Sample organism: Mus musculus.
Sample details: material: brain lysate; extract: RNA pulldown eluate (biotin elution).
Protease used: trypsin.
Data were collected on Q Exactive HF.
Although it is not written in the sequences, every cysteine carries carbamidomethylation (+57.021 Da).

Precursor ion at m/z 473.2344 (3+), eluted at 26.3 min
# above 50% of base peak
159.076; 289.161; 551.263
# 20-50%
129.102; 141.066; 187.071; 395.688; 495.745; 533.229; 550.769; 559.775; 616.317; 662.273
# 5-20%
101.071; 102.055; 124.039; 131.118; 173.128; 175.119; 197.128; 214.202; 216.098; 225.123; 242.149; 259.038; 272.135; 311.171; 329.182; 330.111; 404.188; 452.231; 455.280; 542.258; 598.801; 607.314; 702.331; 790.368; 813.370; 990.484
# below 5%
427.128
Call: GEIQSLKEEN[Deamidated]NR
P(correct): 0.99
Modifications: deamidation on N10; Formula: C57H96N18O24; Theoretical neutral mass: 1416.6845 Da; Error: -2.2 ppm; Explained intensity: 75%; Backbone bonds with an ion: 10 of 11; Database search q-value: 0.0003; Protein match: Unconventional myosin-Va (Myo5a, Q99104); Position in protein: 1342-1353; Species: Mus musculus
Peaks accounted for: immonium Q (101.071), immonium E (102.055), a2 (159.076), y1 (175.119), b2 (187.071), QS internal (216.098), IQ internal (242.149), y2-NH3 (272.135), y2 (289.161), IQS-H2O internal (311.171), IQS internal (329.182), y6^2 (395.688), y3 (404.188), y7^2 (452.231), y8^2 (495.745), y4 (533.229), y9-H2O^2 (550.769), y9-NH3^2 (551.263), y9^2 (559.775), y10-H2O^2 (607.314), y10^2 (616.317), y5 (662.273), y6 (790.368), y8 (990.484)